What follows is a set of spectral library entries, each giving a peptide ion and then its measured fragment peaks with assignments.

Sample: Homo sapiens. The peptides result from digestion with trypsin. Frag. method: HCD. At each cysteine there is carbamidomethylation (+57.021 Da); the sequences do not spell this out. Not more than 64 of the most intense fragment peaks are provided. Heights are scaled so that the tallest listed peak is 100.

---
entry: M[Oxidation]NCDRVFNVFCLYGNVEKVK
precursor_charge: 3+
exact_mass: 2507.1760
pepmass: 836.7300
mass: [110.0714,120.0810,129.1023,130.0865,133.0430,136.0755,143.1173,147.1126,155.0818,165.1023,169.1334,171.1126,175.1187,181.0607,183.1489,185.0928,186.1247,187.1438,201.1234,204.1339,213.0865,215.1400,229.1191,240.1338,246.1268,246.1810,258.1446,262.1172,271.1399,286.1397,288.2020,357.2139,374.2765,396.6606,487.2498,518.7038,527.2150,563.2493,576.7495,602.2972,610.3348,627.3492,653.3087,773.4430,790.4058,791.3755,792.3182,793.3314,796.9097,801.3902,816.4113,826.4255,896.4156,936.5185,939.3752,989.4189,1049.5862,1053.4197,1060.4875,1124.5165,1128.5547,1152.4834,1209.6359,1986.9919]
ab: [21.6,100.0,77.0,16.7,19.2,49.6,19.5,25.0,6.8,5.1,6.5,6.2,21.1,4.7,5.5,6.5,8.3,5.6,6.6,5.1,19.8,6.5,4.9,21.7,6.8,8.5,5.1,5.8,6.5,7.9,5.1,6.5,5.1,4.8,16.1,4.9,61.6,7.3,20.6,5.4,4.8,8.1,5.0,23.7,6.2,4.7,21.7,8.3,6.4,7.8,8.6,5.5,5.1,35.7,9.0,8.0,8.3,19.6,7.7,8.2,5.3,5.8,8.4,5.3]
label: [null,"imm F","y1-H2O","y1-NH3","imm C(cam)","imm Y",null,"y1",null,null,null,null,null,null,null,null,null,null,"int VE-CO",null,null,null,"int VE","int EK-H2O",null,"y2","int EK","int FN","int GNV",null,null,"int VEK","y3","b6++",null,"b8-NH3++","b8++",null,"b9++",null,null,null,null,"y7",null,null,"b6",null,null,null,null,null,null,"y8","b7","b8-CH4SO","y9","b8",null,null,null,"b9","y10",null]
Probability: 99%

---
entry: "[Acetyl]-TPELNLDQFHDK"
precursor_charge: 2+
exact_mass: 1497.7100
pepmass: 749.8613
mass: [101.0709,102.0541,110.0712,116.0702,120.0809,129.1022,130.0864,133.0606,136.0755,147.1128,195.1121,197.0919,199.1077,212.1027,213.1237,215.1401,223.1077,227.0658,227.1009,241.1211,244.0923,244.1664,261.1574,262.1411,303.5878,326.1348,352.1499,370.1633,399.2021,482.2796,487.4850,497.3243,546.2710,579.2869,614.3004,627.3581,629.8253,674.3400,678.3484,681.3229,695.7809,707.3248,726.2744,737.3942,740.8757,789.3522,828.5093,838.4618,892.4458,902.4400,927.0853,999.4705,1016.3045,1016.4736,1027.4797,1028.0092,1112.5532,1129.5626,1164.6016,1240.6428,1241.6233,1258.6049,1293.5856,1355.6608]
ab: [19.2,30.4,21.8,29.1,28.2,37.6,14.3,22.3,23.2,51.5,57.8,12.3,16.7,13.0,21.3,11.9,95.8,8.7,31.1,13.9,41.3,30.6,9.2,19.2,8.2,12.4,75.1,28.7,24.6,8.2,8.3,9.1,15.9,16.7,8.7,16.5,12.4,23.4,27.6,15.5,8.1,8.7,8.3,13.0,18.5,47.1,9.0,20.6,12.9,38.9,8.4,11.6,11.8,100.0,16.5,8.7,8.8,54.3,9.3,21.7,11.9,71.4,10.8,33.4]
label: ["imm Q","imm E","imm H","a1","imm F","y1-H2O","y1-NH3",null,null,"y1",null,null,"int PE-CO",null,"a2",null,"b2-H2O",null,"int PE","b2","int DQ",null,null,"y2",null,null,"b3-H2O","b3","y3",null,null,null,"y4","b5-H2O",null,null,null,null,null,null,null,null,null,null,null,"y6",null,null,null,"y7",null,"y8-NH3",null,"y8",null,null,"y9-NH3","y9",null,null,null,"y10",null,"y11"]
Probability: 99%

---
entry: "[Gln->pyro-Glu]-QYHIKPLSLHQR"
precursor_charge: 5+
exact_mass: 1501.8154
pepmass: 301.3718
mass: [110.0724,115.0877,129.1033,130.0877,136.0768,147.1139,152.1445,155.1190,157.1097,173.1298,175.1203,183.1506,192.0965,192.5863,197.1662,201.1251,202.0875,203.1050,206.5855,211.1456,220.6234,223.1568,247.1093,249.0999,251.1519,266.1267,267.1572,273.1366,274.1178,277.1656,279.1693,281.1990,283.0510,284.1050,285.1372,285.1690,286.1528,293.2242,294.2227,303.1799,310.2508,311.2467,320.1742,320.6819,361.2079,380.2095,384.1699,396.1674,405.2015,407.2677,411.1807,412.1642,423.2140,424.3310,440.2397,497.2536,525.2494,544.3292,545.2192,553.3245,623.3343,640.3571,673.3743,753.4434]
ab: [100.0,13.8,54.2,7.4,28.0,9.0,20.1,8.8,5.2,52.7,28.5,19.3,16.7,10.1,6.9,8.3,5.4,9.3,5.2,8.0,47.5,15.3,19.3,10.3,19.5,5.5,5.3,12.0,6.5,8.9,11.2,10.9,6.2,9.0,9.0,8.6,24.5,26.7,8.2,69.3,7.0,11.6,9.0,13.2,22.2,5.6,19.7,5.1,9.7,6.0,13.6,62.3,5.0,6.5,63.8,13.5,14.3,7.6,5.6,11.3,5.2,29.9,7.2,5.2]
label: ["imm H",null,null,null,"imm Y",null,null,null,"y1-H2O","int LS-CO","y1","int PL-CO",null,null,null,"int LS",null,null,"b3++","int PL","y3++","int HI-CO","a2",null,"int HI","int HQ",null,null,null,"y4++",null,null,null,null,null,"y2-H2O","y2-NH3",null,null,"y2",null,null,null,"y5++",null,null,"a3",null,null,null,null,"b3","y3-NH3",null,"y3","a4","b4",null,null,"y4","y5-NH3","y5",null,"y6"]
Probability: 99%

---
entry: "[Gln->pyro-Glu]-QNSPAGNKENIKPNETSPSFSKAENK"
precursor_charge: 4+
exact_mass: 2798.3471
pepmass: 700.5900
mass: [101.0717,110.0718,115.0871,120.0813,129.1025,130.0865,136.0762,141.1024,147.1127,157.0975,167.0820,169.0975,175.1192,185.0929,199.1811,201.1243,212.1030,226.0824,226.1186,240.1332,244.0927,246.1561,261.1559,313.1130,325.1183,341.1454,382.1700,410.1673,412.2215,412.7274,461.2367,504.2635,552.2698,567.2966,589.3320,600.3087,613.3378,633.3063,639.7252,656.3305,657.3289,658.3446,659.3259,664.6001,664.8457,676.3608,677.7173,680.5963,680.8487,694.6112,768.3651,768.8832,786.8792,790.8671,823.4274,824.4171,825.3991,859.4144,888.9167,910.4589,989.4932,1007.5131,1023.4484,1047.5270]
ab: [5.9,13.5,5.5,37.4,100.0,7.0,15.0,4.4,14.3,6.2,3.5,3.9,19.4,12.5,3.7,4.0,14.4,8.5,18.2,4.0,5.7,13.7,18.6,4.8,6.3,7.8,5.0,5.5,3.7,4.0,17.2,6.7,4.2,17.1,4.4,6.2,5.2,4.2,10.6,4.7,5.1,5.3,4.3,19.1,32.8,15.5,4.3,8.2,6.9,4.3,5.6,5.6,7.5,5.4,6.0,19.0,6.4,4.8,5.9,13.0,5.0,19.2,13.1,4.4]
label: ["imm Q",null,null,"imm F","y1-H2O","y1-NH3",null,null,"y1",null,null,null,null,null,null,null,null,"b2","int PAG",null,null,null,"y2","b3",null,"int PNE","b8-NH3++","b4","y7++",null,"y4","y9++",null,null,"y5",null,null,null,null,null,null,"y6-H2O","y6-NH3",null,null,"y6",null,null,null,null,"y14++",null,null,null,"y7",null,null,null,null,"y8","y9-H2O","y9","b10",null]
Probability: 90%